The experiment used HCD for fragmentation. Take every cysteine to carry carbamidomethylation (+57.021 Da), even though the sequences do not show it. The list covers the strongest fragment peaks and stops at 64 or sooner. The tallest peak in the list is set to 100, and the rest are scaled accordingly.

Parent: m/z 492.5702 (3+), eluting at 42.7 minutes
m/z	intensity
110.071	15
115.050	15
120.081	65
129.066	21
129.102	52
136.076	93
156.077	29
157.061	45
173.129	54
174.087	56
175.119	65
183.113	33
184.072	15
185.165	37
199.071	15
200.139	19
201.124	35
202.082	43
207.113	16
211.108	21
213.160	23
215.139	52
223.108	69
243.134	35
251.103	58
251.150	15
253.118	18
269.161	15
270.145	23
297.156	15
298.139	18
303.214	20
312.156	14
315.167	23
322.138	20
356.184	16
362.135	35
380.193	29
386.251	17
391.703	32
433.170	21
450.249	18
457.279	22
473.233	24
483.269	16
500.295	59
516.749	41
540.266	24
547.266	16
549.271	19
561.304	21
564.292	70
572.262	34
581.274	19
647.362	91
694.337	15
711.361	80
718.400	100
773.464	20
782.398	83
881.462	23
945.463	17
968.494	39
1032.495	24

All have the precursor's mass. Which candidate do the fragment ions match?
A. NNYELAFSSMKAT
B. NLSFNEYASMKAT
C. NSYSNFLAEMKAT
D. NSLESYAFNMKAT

Select D (NSLESYAFNMKAT).

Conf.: 0.90
What each peak is:
m/z 136.076: imm(Y)
m/z 782.398: y7
m/z 711.361: y6
m/z 564.292: y5
m/z 120.081: imm(F)
m/z 174.087: a2
m/z 202.082: b2
m/z 516.749: y9²⁺
m/z 572.262: y10-H2O²⁺
m/z 391.703: y7²⁺
m/z 1032.495: y9
m/z 473.233: y8²⁺
m/z 315.167: b3
m/z 581.274: y10²⁺
m/z 945.463: y8
m/z 356.184: y6²⁺
m/z 547.266: y5-NH3
m/z 694.337: y6-NH3
m/z 184.072: b2-H2O